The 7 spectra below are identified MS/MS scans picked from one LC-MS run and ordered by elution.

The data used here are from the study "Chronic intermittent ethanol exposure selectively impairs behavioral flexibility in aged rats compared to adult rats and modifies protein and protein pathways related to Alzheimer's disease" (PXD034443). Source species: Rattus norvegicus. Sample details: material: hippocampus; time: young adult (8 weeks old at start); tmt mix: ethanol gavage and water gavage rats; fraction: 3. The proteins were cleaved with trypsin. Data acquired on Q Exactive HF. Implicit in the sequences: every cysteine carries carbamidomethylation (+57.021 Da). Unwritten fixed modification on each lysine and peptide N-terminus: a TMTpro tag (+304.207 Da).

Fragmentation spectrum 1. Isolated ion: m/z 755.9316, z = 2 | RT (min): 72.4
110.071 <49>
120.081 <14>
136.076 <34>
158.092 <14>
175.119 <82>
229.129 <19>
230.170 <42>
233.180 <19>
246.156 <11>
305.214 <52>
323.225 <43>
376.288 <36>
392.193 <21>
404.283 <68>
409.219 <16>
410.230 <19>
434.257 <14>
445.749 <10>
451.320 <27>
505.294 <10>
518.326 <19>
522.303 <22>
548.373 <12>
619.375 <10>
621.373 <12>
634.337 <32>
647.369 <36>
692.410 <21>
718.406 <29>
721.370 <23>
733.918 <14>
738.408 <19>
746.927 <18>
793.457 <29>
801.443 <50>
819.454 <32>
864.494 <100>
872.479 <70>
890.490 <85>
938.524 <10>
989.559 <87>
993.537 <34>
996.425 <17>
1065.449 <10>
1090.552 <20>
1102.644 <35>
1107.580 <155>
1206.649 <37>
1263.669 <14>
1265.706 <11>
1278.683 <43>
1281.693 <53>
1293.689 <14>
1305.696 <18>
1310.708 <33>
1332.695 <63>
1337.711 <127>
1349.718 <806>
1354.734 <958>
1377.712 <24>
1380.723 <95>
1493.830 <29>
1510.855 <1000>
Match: VNEATAVLYAR
Chance of being right: 0.99
Chemical formula: C61[13C]7H112N16[15N]2O20
Theoretical neutral mass: 1509.8476 Da
Error: +0.7 ppm
Measured neutral mass: 1509.849 Da
Identified fragments:
  136.08 imm Y
  158.09 y1-NH3
  175.12 y1
  229.13 y2-NH3
  246.16 y2
  305.21 tag ion
  376.29 a1
  392.19 y3-NH3
  404.28 b1
  409.22 y3
  518.33 b2
  522.30 y4
  619.38 a3
  621.37 y5
  647.37 b3
  692.41 y6
  718.41 b4
  746.93 precursor-H2O(2+)
  793.46 y7
  801.44 b5-H2O
  819.45 b5
  864.49 y8
  872.48 b6-H2O
  890.49 b6
  989.56 b7
  993.54 y9
  1090.55 y10-NH3
  1102.64 b8
  1107.58 y10
  1265.71 b9
  1510.86 precursor

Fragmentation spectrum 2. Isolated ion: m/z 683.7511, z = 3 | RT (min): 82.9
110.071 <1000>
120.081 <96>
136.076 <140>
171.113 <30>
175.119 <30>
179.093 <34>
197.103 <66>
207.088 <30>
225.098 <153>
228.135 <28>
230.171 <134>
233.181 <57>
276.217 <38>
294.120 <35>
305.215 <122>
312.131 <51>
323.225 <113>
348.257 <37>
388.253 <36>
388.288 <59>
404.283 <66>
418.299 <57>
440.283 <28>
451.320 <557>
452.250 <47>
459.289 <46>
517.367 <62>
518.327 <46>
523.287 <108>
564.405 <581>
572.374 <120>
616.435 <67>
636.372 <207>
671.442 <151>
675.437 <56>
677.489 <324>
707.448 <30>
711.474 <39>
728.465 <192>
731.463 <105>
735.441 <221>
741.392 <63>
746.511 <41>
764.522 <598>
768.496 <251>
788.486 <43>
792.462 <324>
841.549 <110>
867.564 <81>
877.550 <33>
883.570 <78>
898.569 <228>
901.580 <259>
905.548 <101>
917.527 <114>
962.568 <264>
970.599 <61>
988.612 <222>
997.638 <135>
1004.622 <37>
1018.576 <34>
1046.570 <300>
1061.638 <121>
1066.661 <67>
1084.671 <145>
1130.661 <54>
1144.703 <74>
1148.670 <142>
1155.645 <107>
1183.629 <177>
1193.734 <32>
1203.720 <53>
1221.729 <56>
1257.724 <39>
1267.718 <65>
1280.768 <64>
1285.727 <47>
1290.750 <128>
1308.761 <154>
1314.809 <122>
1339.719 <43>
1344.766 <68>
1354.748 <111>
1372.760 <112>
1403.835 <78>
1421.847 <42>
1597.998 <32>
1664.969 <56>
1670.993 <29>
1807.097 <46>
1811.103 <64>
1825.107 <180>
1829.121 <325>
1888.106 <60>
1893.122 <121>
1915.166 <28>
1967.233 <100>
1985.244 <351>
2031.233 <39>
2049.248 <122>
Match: M(+15.99)ALVGLGVSHSILK
Chance of being right: 0.99
Chemical formula: C80[13C]14H163N19[15N]4O24S
Theoretical neutral mass: 2048.2313 Da
Error: +0.1 ppm
Measured neutral mass: 2048.231 Da
Identified fragments:
  110.07 imm H
  171.11 GL internal
  197.10 SH-CO internal
  207.09 SH-H2O internal
  225.10 SH internal
  228.14 GLG internal
  294.12 SHS-H2O internal
  305.22 tag ion
  312.13 SHS internal
  451.32 y1
  452.25 b1
  459.29 b2-CH4SO
  523.29 b2
  564.41 y2
  572.37 b3-CH4SO
  636.37 b3
  671.44 b4-CH4SO
  677.49 y3
  707.45 y11(2+)
  728.47 b5-CH4SO
  735.44 b4
  746.51 y4-H2O
  764.52 y4
  792.46 b5
  841.55 b6-CH4SO
  877.55 a6
  883.57 y5-H2O
  898.57 b7-CH4SO
  901.58 y5
  905.55 b6
  962.57 b7
  970.60 y6-H2O
  988.61 y6
  997.64 b8-CH4SO
  1061.64 b8
  1084.67 b9-CH4SO
  1130.66 b9-H2O
  1144.70 y8
  1148.67 b9
  1221.73 b10-CH4SO
  1257.72 a10
  1267.72 b10-H2O
  1285.73 b10
  1308.76 b11-CH4SO
  1314.81 y10
  1344.77 a11
  1354.75 b11-H2O
  1372.76 b11
  1421.85 b12-CH4SO
  1598.00 y13
  2049.25 precursor
Another precursor seems to contribute: VLVDGEEHVGFLK, charge 3, m/z 684.07; its peaks: b2 517.37, b3 616.44, y3 711.47, b4 731.46, y4 768.50, b5 788.49, y5 867.56, b6 917.53, y6 1004.62, b7 1046.57, b8 1183.63, b10 1339.72

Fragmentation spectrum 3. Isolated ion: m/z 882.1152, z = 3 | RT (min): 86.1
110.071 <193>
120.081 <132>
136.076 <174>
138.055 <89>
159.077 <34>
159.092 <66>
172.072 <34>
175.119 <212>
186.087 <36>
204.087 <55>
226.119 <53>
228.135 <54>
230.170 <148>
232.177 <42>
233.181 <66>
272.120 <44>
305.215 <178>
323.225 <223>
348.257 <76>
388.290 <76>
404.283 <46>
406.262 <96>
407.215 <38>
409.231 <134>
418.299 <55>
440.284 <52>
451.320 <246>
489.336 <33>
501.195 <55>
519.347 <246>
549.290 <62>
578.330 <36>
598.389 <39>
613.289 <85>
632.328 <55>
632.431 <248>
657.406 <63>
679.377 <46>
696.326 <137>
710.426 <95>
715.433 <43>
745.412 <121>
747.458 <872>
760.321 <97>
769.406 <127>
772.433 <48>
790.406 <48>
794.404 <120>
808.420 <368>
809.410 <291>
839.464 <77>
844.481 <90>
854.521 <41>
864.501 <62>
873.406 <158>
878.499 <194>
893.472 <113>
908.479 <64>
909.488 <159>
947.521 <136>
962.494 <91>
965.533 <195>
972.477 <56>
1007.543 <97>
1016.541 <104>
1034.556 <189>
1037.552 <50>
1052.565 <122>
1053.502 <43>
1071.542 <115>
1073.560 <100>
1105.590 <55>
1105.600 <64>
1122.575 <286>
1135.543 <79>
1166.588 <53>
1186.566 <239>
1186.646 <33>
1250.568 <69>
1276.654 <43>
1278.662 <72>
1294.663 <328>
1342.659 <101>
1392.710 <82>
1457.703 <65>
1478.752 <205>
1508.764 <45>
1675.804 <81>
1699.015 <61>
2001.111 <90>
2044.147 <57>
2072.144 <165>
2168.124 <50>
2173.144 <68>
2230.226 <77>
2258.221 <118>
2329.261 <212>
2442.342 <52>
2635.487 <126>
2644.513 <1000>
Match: LCSEVCLPGTWQHDAAIINR
Chance of being right: 0.90
Chemical formula: C108[13C]7H183N31[15N]2O34S2
Theoretical neutral mass: 2643.3222 Da
Error: +0.6 ppm
Measured neutral mass: 2643.324 Da
Identified fragments:
  110.07 imm H
  159.09 imm W
  175.12 y1
  305.22 tag ion
  418.30 b1
  578.33 b2
  657.41 y6
  772.43 y7
  794.40 b4
  893.47 b5
  909.49 y8
  1037.55 y9
  1053.50 b6
  1166.59 b7
  1478.75 y13

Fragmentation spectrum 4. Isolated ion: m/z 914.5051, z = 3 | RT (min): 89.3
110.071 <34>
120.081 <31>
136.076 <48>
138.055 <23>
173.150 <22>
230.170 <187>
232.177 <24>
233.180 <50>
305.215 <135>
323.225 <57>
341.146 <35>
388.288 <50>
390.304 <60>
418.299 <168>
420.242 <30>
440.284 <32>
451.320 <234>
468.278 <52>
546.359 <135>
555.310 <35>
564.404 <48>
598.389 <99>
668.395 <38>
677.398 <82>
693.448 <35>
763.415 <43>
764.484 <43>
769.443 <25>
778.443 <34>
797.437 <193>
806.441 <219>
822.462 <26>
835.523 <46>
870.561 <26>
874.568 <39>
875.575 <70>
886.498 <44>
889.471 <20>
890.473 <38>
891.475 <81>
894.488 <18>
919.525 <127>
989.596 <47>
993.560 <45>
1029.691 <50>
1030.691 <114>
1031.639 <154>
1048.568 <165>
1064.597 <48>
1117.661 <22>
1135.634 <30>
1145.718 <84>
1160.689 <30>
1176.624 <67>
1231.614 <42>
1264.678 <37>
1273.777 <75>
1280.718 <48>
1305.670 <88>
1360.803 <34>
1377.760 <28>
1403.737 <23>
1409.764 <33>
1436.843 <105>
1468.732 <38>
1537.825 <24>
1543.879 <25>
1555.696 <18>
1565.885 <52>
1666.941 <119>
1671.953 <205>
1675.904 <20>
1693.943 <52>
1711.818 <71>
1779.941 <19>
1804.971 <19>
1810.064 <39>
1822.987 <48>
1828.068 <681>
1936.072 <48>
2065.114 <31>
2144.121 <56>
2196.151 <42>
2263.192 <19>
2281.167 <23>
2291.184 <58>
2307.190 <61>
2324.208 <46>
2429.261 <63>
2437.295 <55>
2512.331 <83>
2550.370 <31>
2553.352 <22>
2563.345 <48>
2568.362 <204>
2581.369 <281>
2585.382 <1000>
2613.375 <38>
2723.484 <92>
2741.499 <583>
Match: LQMELEQEYQDKFK
Chance of being right: 0.99
Chemical formula: C105[13C]21H200N22[15N]6O36S
Theoretical neutral mass: 2740.4927 Da
Error: +0.3 ppm
Measured neutral mass: 2740.493 Da
Identified fragments:
  120.08 imm F
  136.08 imm Y
  305.22 tag ion
  390.30 a1
  418.30 b1
  451.32 y1
  546.36 b2
  598.39 y2
  677.40 b3
  778.44 a4
  806.44 b4
  919.53 b5
  1030.69 y3
  1048.57 b6
  1145.72 y4
  1176.62 b7
  1273.78 y5
  1305.67 b8
  1436.84 y6
  1468.73 b9
  1565.89 y7
  1693.94 y8
  1711.82 b11
  1804.97 y9-H2O
  1822.99 y9
  1936.07 y10
  2065.11 y11
  2144.12 b12
  2196.15 y12
  2263.19 a13
  2291.18 b13
  2307.19 y13-NH3
  2324.21 y13
  2741.50 precursor
Another precursor seems to contribute: YSLEPVAAELK, charge 2, m/z 914.54; its peaks: b2 555.31, y2 564.40, b3 668.40, y3 693.45, y4 764.48, b4 797.44, y5 835.52, b5 894.49, b6 993.56, y7 1031.64, b7 1064.60, b8 1135.63, y8 1160.69, b9 1264.68, y10 1360.80, b10 1377.76

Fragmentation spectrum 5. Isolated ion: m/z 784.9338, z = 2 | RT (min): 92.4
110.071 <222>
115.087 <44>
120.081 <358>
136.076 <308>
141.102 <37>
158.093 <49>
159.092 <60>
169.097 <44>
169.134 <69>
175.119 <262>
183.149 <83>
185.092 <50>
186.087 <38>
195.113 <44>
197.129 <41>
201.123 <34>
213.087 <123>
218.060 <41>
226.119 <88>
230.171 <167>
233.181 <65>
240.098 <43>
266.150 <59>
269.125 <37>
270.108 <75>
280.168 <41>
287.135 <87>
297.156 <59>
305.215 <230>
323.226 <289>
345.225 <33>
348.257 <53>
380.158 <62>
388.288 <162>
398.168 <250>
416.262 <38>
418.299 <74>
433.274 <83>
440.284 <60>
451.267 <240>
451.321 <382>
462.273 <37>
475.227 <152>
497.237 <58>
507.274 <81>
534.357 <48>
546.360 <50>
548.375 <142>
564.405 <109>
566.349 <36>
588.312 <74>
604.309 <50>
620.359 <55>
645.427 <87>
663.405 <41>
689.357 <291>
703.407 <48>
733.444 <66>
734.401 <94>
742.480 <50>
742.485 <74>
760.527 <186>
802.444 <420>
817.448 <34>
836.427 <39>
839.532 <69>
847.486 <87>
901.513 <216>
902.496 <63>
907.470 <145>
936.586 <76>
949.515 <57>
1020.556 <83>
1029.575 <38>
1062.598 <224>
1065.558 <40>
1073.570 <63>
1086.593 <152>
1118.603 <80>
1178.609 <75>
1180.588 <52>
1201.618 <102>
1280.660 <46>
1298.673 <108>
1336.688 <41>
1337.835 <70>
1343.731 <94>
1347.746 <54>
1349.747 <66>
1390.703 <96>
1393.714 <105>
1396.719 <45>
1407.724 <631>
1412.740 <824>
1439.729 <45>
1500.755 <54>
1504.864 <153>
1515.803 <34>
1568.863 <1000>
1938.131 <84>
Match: SDLLNVGDYIR
Chance of being right: 0.90
Chemical formula: C63[13C]7H114N16[15N]2O22
Theoretical neutral mass: 1567.8531 Da
Error: -0.0 ppm
Measured neutral mass: 1567.853 Da
Identified fragments:
  136.08 imm Y
  158.09 y1-NH3
  175.12 y1
  305.22 tag ion
  451.27 y3
  507.27 b2
  620.36 b3
  733.44 b4
  836.43 y7
  847.49 b5
  949.52 y8
  1062.60 y9
  1118.60 b8
  1568.86 precursor

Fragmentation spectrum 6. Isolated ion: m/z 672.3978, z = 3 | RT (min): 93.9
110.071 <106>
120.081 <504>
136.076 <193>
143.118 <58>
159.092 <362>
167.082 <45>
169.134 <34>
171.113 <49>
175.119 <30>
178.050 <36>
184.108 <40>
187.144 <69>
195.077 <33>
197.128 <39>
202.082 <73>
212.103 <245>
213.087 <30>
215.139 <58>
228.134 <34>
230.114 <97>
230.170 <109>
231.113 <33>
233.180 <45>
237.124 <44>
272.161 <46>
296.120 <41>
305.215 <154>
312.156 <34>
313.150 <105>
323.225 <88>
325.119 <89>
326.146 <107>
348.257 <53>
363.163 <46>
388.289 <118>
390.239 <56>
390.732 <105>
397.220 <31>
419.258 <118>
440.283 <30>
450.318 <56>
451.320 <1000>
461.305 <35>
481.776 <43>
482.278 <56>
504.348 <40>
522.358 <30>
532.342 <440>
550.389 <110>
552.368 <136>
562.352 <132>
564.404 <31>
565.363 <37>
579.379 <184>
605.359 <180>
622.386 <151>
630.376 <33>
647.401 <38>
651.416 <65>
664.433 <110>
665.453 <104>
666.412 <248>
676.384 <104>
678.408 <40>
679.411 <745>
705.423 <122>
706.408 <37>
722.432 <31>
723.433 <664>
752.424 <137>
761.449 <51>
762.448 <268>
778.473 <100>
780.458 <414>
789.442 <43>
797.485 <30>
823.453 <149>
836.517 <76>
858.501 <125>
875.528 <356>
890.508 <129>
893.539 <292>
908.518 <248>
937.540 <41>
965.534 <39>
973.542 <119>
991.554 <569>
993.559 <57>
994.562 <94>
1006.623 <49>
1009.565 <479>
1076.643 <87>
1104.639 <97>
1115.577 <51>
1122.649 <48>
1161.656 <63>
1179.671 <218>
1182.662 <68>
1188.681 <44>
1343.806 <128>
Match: NLFTQTLGLGSQK
Chance of being right: 0.99
Chemical formula: C78[13C]14H153N19[15N]4O26
Theoretical neutral mass: 2014.1708 Da
Error: +0.4 ppm
Measured neutral mass: 2014.172 Da
Identified fragments:
  120.08 imm F
  143.12 LG-CO internal
  171.11 LG internal
  187.14 TL-CO internal
  197.13 TL-H2O internal
  212.10 TQ-H2O internal
  215.14 TL internal
  228.13 GLG internal
  230.11 TQ internal
  272.16 TLG internal
  305.22 tag ion
  419.26 b1
  451.32 y1
  504.35 a2
  532.34 b2
  562.35 y2-NH3
  579.38 y2
  651.42 a3
  666.41 y3
  679.41 b3
  705.42 y4-H2O
  706.41 y4-NH3
  723.43 y4
  762.45 b4-H2O
  780.46 b4
  836.52 y5
  875.53 y6-H2O
  890.51 b5-H2O
  893.54 y6
  908.52 b5
  991.55 b6-H2O
  1006.62 y7
  1009.57 b6
  1104.64 b7-H2O
  1122.65 b7
  1161.66 b8-H2O
  1179.67 b8

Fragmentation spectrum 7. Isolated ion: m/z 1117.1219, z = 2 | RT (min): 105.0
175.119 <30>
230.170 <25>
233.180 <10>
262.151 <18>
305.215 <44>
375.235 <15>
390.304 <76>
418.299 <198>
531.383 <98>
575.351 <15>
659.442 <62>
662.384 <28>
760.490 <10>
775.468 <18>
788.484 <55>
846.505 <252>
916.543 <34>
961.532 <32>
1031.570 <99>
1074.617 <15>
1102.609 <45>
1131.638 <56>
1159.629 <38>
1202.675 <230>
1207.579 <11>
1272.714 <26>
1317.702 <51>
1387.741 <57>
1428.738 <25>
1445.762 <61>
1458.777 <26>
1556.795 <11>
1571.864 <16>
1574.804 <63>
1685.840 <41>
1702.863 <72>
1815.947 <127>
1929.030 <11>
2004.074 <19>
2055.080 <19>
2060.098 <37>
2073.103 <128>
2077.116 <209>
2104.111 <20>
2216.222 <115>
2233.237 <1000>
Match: IIQEQDAGLDALSSIISR
Chance of being right: 0.99
Chemical formula: C90[13C]7H166N24[15N]2O33
Theoretical neutral mass: 2232.2286 Da
Error: +0.3 ppm
Measured neutral mass: 2232.229 Da
Identified fragments:
  175.12 y1
  262.15 y2
  305.22 tag ion
  375.24 y3
  390.30 a1
  418.30 b1
  531.38 b2
  575.35 y5
  659.44 b3
  662.38 y6
  760.49 a4
  775.47 y7
  788.48 b4
  846.51 y8
  916.54 b5
  961.53 y9
  1031.57 b6
  1074.62 y10
  1102.61 b7
  1131.64 y11
  1159.63 b8
  1202.68 y12
  1272.71 b9
  1317.70 y13
  1387.74 b10
  1428.74 y14-NH3
  1445.76 y14
  1458.78 b11
  1556.80 y15-H2O
  1571.86 b12
  1574.80 y15
  1685.84 y16-NH3
  1702.86 y16
  1815.95 y17
  2233.24 precursor